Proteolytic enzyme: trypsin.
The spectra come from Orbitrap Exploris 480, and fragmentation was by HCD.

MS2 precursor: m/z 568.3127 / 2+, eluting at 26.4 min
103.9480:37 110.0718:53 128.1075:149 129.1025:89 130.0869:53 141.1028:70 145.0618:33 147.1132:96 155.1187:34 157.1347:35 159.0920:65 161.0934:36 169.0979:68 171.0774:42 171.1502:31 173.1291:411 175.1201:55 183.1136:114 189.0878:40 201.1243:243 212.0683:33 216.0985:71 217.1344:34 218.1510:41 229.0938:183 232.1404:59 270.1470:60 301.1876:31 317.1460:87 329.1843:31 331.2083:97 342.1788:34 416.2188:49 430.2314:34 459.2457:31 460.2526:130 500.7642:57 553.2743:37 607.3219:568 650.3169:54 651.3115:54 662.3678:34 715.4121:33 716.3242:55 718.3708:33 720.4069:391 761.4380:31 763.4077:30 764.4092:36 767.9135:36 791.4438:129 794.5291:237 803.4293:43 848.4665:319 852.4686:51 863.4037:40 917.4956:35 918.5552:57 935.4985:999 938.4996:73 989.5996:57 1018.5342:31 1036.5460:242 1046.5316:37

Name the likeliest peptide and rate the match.
* VTSGAIFEVGR, probability 0.99

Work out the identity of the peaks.
145.0618 int. SG
161.0934 int. TS-CO
171.0774 int. TS-H2O
173.1291 a2
175.1201 y1
183.1136 b2-H2O
189.0878 int. TS
201.1243 b2
216.0985 int. SGA
232.1404 y2
270.1470 b3-H2O
317.1460 int. TSGA
329.1843 int. SGAI
331.2083 y3
416.2188 b5
459.2457 y9-H2O++
460.2526 y4
607.3219 y5
720.4069 y6
791.4438 y7
848.4665 y8
917.4956 y9-H2O
935.4985 y9
1018.5342 y10-H2O
1036.5460 y10

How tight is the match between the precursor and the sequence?
A theoretical m/z of 568.3089 puts the error at +6.6 ppm.

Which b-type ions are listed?
b2 and b5.

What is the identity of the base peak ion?
mz=935.4985; ion=y9; description=the last 9 residues (SGAIFEVGR), charge 1+